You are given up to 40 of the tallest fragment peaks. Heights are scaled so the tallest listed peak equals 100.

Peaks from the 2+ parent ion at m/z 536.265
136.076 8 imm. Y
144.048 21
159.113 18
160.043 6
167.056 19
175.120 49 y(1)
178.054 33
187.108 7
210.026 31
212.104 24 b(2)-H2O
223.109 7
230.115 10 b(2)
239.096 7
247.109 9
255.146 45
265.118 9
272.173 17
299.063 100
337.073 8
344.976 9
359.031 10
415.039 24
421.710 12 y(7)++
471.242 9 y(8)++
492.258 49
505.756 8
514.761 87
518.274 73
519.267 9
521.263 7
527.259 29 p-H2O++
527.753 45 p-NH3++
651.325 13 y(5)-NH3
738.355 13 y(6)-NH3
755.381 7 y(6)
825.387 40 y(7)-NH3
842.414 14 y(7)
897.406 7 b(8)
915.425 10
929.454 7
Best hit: [Carbamyl]-SVSSSSYRR, 90%
Chemical formula: C42H70N16O17
Theoretical neutral mass: 1070.5105 Da
Matched intensity: 31%
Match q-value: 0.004
Protein: Vimentin (VIM, P08670)
Measured neutral mass: 1070.515 Da
Order not fixed by the main ion series: S4-R8

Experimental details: The specimen is from Homo sapiens. Sample details: material: conditioned medium; extract: GFP-trap immunoprecipitation after DTBP cross-linking. Enzyme: trypsin. The fragmentation method was HCD, and the measurements were made on Q Exactive HF.